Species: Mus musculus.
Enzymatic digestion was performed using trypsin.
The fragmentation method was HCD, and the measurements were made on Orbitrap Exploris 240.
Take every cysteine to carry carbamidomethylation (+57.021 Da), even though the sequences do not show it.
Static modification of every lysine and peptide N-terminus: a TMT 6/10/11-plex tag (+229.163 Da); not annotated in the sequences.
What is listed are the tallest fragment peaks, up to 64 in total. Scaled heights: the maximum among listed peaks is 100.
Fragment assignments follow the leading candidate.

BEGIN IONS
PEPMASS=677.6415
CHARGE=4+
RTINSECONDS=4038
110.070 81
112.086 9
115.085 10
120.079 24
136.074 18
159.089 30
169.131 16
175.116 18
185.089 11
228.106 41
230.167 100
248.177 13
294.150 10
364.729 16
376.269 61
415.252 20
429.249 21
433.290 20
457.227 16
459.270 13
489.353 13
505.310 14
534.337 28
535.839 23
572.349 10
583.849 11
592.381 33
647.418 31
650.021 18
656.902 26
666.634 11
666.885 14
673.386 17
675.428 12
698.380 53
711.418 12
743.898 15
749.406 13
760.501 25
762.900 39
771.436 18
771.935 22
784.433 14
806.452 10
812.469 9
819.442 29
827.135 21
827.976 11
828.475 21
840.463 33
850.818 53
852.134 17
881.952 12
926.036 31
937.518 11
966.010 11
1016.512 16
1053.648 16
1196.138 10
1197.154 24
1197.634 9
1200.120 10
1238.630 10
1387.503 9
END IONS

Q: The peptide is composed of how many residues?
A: The peptide is 20 residues long.

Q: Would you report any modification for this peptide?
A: Modifications to report: none.

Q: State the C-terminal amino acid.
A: Lysine, i.e. K.

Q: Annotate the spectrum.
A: 230.167 = cleaved tag | 376.269 = y1 | 698.380 = b10²⁺ | 762.900 = b11²⁺ | 840.463 = b5-NH3 | 592.381 = y9²⁺ | 926.036 = y15²⁺ | 647.418 = y4 | 819.442 = b12²⁺ | 534.337 = y3 | 656.902 = y10²⁺ | 760.501 = y5 | 535.839 = y8²⁺ | 771.935 = y12²⁺ iso1 | 429.249 = b5²⁺ | 828.475 = y13²⁺ iso1 | 433.290 = y2 | 771.436 = y12²⁺ | 650.021 = b15³⁺ | 673.386 = prec-NH3⁴⁺ | 364.729 = b4²⁺ | 1053.648 = y8-NH3 | 459.270 = b2 | 711.418 = b4-NH3 | 937.518 = b6-NH3 | 966.010 = b15-NH3²⁺ | 583.849 = b8²⁺ | 827.976 = y13²⁺ | 572.349 = b3 | 112.086 = immonium R-NH3

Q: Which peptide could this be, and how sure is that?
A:
- TQLREPVLNDELPGRIITGK, probability 99%

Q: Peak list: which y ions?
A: y1, y2, y3, y4, y5, y8, y9, y10, y12, y13 and y15.

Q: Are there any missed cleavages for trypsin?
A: 2 altogether: after R4 and R15.